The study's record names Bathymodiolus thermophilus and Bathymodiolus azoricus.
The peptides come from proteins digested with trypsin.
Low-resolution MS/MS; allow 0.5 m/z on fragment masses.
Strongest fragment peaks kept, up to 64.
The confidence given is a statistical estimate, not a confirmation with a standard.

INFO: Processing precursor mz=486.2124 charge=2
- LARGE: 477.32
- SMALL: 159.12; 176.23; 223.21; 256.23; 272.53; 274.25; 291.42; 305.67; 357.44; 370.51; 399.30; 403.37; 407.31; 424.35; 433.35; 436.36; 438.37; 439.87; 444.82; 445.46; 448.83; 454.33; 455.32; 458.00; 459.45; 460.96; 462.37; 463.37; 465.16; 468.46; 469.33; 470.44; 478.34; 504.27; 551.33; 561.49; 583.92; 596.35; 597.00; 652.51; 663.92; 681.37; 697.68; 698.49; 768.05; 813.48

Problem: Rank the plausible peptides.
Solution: GTDM(+15.99)LM(+15.99)SGK (near certain)

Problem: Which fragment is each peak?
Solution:
- 291.42: y3
- 407.31: y7(2+)
- 438.37: y4
- 458.00: y8(2+)
- 477.32: prec-18(2+)
- 813.48: y7

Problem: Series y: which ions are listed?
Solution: y3, y4, y7 and y8.

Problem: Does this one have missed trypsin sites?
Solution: There are none.

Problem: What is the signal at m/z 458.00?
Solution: The peak at m/z 458.00 is y8(2+): the last 8 residues (TDMLMSGK), charge 2+.